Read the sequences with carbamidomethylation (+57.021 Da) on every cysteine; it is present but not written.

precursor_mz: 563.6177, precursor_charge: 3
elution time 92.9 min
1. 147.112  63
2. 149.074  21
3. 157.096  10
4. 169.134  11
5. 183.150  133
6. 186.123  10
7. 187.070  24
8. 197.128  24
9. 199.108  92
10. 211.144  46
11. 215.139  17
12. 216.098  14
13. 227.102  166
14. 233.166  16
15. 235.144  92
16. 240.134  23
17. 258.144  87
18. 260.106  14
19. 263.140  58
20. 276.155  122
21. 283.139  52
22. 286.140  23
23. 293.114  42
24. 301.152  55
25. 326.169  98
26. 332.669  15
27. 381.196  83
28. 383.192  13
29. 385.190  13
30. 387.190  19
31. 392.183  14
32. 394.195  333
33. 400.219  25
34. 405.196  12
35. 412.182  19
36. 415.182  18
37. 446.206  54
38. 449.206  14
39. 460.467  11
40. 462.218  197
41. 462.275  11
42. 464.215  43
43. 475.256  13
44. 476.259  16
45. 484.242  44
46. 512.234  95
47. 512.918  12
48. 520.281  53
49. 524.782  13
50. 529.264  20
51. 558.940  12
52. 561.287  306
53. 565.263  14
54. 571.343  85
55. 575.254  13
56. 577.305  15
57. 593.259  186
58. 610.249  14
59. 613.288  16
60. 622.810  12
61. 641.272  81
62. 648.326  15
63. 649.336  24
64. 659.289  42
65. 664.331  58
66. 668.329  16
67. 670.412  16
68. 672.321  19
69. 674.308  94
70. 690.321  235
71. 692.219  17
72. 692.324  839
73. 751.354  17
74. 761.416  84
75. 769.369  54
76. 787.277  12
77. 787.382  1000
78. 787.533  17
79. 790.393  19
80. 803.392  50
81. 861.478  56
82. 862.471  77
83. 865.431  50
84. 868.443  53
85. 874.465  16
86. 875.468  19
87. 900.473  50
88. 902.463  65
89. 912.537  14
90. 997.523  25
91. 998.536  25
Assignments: 147.112 (y_1), 157.096 (internal VG), 169.134 (internal VP-CO), 183.150 (internal PL-CO), 186.123 (internal GK), 187.070 (internal GE), 197.128 (internal VP), 199.108 (internal PE-CO), 211.144 (internal PL), 227.102 (internal PE), 258.144 (y_2-H2O), 276.155 (y_2), 283.139 (b_3-H2O), 286.140 (internal EVG), 293.114 (internal YE), 301.152 (b_3), 326.169 (internal EVP), 383.192 (internal PEVG), 385.190 (y_7-H2O²⁺), 387.190 (y_3-H2O), 392.183 (internal YEV), 394.195 (y_7²⁺), 405.196 (y_3), 415.182 (internal EVGE), 446.206 (b_4-H2O), 462.218 (y_4), 464.215 (b_4), 512.234 (internal PEVGE), 561.287 (y_5), 565.263 (a_5), 575.254 (b_5-H2O), 593.259 (b_5), 664.331 (a_6), 672.321 (y_6-H2O), 674.308 (b_6-H2O), 690.321 (y_6), 692.324 (b_6), 769.369 (y_7-H2O), 787.382 (y_7), 874.465 (a_8), 900.473 (y_8), 902.463 (b_8), 997.523 (y_9)
Ranking:
1) DGKYEVPLPEVGEEK	high, 99%
Mods: none
Chemical formula: C75H117N17O27
Precursor mass error: +0.5 ppm
Bond coverage: 12 of 14
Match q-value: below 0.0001
Measured neutral mass: 1687.831 Da

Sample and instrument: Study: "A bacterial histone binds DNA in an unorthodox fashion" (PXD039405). Sample details: organism: Bdellovibrio bacteriovorus; material: cells; extract: whole cell extract; method: Q Exactive, HCD, 120 min gradient. Protease for the digest: trypsin. Fragmentation method: HCD.